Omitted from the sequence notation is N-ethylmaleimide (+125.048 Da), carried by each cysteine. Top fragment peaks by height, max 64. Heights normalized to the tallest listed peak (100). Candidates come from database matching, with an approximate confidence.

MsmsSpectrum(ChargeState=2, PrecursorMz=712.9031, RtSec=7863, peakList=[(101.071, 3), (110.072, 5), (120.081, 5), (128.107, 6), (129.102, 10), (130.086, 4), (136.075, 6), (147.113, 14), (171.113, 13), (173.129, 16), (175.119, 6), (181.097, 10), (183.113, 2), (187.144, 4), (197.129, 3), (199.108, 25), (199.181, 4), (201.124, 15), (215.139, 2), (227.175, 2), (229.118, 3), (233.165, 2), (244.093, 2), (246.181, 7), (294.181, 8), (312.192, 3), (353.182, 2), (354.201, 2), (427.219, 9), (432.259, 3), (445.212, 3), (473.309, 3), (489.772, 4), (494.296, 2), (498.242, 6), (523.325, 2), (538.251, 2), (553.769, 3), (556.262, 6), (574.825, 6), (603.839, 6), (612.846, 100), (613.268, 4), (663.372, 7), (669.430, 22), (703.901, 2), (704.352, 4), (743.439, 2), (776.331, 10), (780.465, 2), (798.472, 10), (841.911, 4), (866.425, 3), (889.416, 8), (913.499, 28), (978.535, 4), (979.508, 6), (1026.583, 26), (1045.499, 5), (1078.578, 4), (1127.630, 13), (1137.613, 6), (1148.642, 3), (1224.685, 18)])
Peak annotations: [(147.113, "y1"), (246.181, "y2"), (473.309, "y4"), (669.430, "y6"), (798.472, "y7"), (913.499, "y8"), (1026.583, "y9"), (1127.630, "y10"), (1224.685, "y11"), (612.846, "y11++"), (663.372, "y12++"), (201.124, "b2"), (129.102, "y1-H2O"), (130.086, "y1-NH3"), (780.465, "y7-H2O"), (603.839, "y11-H2O++"), (183.113, "b2-H2O"), (494.296, "b5-H2O"), (173.129, "a2"), (703.901, "parent-H2O++"), (171.113, "int(TP-CO)"), (181.097, "int(TP-H2O)"), (187.144, "int(TL-CO)"), (197.129, "int(PV)"), (199.108, "int(TP)"), (215.139, "int(TL)"), (229.118, "int(LD)"), (294.181, "int(PTL-H2O)"), (312.192, "int(PTL)"), (427.219, "int(PTLD)"), (523.325, "int(PVNIV)"), (556.262, "int(PTLDE)")]
Putative IDs:
1. VTPTLDEPVNIVK, firm, 99%
Modifications: none
Calculated monoisotopic mass: 1423.7922 Da
Mass error: -0.4 ppm
Species: Drosophila melanogaster
Probable co-eluting peptide: GKDRPPLVDIGVLYDGHER [z=3] - y1 175.119, y4 498.242, y5 613.268, y6 776.331, y7 889.416, b9 978.535, b11 1148.642

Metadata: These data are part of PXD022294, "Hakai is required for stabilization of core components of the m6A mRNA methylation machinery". The sample material stems from Drosophila melanogaster. Conditions of this sample: strain: S2R+; material: cells; genotype: control knockdown (lacZ dsRNA). Digestion protease: trypsin. Instrument: Q Exactive Plus, HCD.